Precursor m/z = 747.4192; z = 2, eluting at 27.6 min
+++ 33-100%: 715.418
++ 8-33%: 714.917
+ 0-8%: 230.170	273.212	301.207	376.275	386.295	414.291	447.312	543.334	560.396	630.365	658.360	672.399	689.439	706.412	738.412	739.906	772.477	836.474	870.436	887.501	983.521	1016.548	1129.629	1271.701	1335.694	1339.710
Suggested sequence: (+229.16)-AIEDM(+15.99)ELAK(+229.16) - 99%
Modified residues: a TMT 6/10/11-plex tag on the N-terminus, oxidation on M5 and a TMT 6/10/11-plex tag on K9
Chemical formula: C59[13C]8H114N12[15N]2O21S
Monoisotopic mass: 1492.8213 Da
Error: +1.7 ppm
Backbone bonds with an ion: 8 of 8
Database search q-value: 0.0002
Source protein: DNA-directed RNA polymerase subunit beta (rpoB, A0ABX6NLD5)
Location: 947-955
Precursor neutral mass: 1492.824 Da
Residues whose order the peaks leave open: none
Explained peaks:
m/z 376.275: y1+
m/z 447.312: y2+
m/z 560.396: y3+
m/z 689.439: y4+
m/z 836.474: y5+
m/z 301.207: b1+
m/z 414.291: b2+
m/z 543.334: b3+
m/z 658.360: b4+
m/z 772.477: y5-CH4SO+
m/z 887.501: y6-CH4SO+
m/z 1016.548: y7-CH4SO+
m/z 1129.629: y8-CH4SO+
m/z 870.436: b6-CH4SO+
m/z 983.521: b7-CH4SO+
m/z 273.212: a1+
m/z 386.295: a2+
m/z 630.365: a4+
m/z 715.418: precursor-CH4SO++
m/z 738.412: precursor-H2O++
m/z 230.170: intact tag

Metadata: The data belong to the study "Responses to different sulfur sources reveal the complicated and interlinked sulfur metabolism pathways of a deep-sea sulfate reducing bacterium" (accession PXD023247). Organism(s): Oceanidesulfovibrio marinus. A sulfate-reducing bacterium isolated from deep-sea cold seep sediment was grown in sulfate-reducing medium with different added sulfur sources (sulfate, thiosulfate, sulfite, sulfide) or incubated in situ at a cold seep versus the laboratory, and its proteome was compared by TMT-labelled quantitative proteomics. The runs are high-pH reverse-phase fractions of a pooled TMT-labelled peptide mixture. Sample details: run type: fraction series; strain: CS1; material: cells. Proteins were digested with trypsin. Which instrument and fragmentation? Q Exactive Plus and HCD.